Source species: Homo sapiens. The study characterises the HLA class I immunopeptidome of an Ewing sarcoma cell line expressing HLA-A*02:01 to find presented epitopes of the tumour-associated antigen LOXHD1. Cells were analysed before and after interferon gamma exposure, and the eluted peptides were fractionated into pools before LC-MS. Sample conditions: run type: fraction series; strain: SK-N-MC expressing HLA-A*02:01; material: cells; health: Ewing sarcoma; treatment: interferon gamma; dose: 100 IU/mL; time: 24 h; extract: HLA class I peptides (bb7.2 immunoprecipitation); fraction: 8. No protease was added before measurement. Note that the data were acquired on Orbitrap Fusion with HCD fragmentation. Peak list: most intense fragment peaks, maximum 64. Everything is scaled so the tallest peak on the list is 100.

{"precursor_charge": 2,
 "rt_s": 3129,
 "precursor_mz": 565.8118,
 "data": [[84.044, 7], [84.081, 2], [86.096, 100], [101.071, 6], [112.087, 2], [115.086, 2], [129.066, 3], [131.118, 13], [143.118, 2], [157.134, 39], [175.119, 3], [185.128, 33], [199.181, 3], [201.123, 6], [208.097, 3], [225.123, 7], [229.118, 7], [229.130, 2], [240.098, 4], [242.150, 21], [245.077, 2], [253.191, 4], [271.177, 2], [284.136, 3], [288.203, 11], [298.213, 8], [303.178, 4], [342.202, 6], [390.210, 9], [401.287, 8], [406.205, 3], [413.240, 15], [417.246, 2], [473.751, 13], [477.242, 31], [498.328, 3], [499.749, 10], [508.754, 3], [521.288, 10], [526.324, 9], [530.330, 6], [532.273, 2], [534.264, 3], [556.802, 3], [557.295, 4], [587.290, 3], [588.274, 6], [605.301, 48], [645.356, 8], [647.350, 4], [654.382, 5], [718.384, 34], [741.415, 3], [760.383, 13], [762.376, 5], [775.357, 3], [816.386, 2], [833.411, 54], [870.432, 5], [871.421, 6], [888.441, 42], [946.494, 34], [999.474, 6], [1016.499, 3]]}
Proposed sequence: ALLDIQSSGRA
ID confidence: 0.99
Mods: none; Elemental formula: C47H83N15O17; Backbone bonds with an ion: 8 of 10; Precursor neutral mass: 1129.609 Da
Annotation: 303.18 -> y3+; 390.21 -> y4+; 477.24 -> y5+; 605.30 -> y6+; 718.38 -> y7+; 833.41 -> y8+; 946.49 -> y9+; 473.75 -> y9++; 185.13 -> b2+; 298.21 -> b3+; 413.24 -> b4+; 526.32 -> b5+; 654.38 -> b6+; 741.42 -> b7+; 521.29 -> b10++; 229.13 -> y2-NH3+; 587.29 -> y6-H2O+; 588.27 -> y6-NH3+; 816.39 -> y8-NH3+; 157.13 -> a2+; 498.33 -> a5+; 556.80 -> precursor-H2O++; 557.30 -> precursor-NH3++; 201.12 -> int(LD-CO); 229.12 -> int(LD); 342.20 -> int(LLD); 84.04 -> Q-NH3 immonium; 86.10 -> L/I immonium; 101.07 -> Q immonium; 112.09 -> R-NH3 immonium
Probable co-eluting peptide: IQQDDEIRL [z=2] - 242.15 -> b2+; 288.20 -> y2+; 401.29 -> y3+; 530.33 -> y4+; 645.36 -> y5+; 760.38 -> y6+; 888.44 -> y7+; 1016.50 -> y8+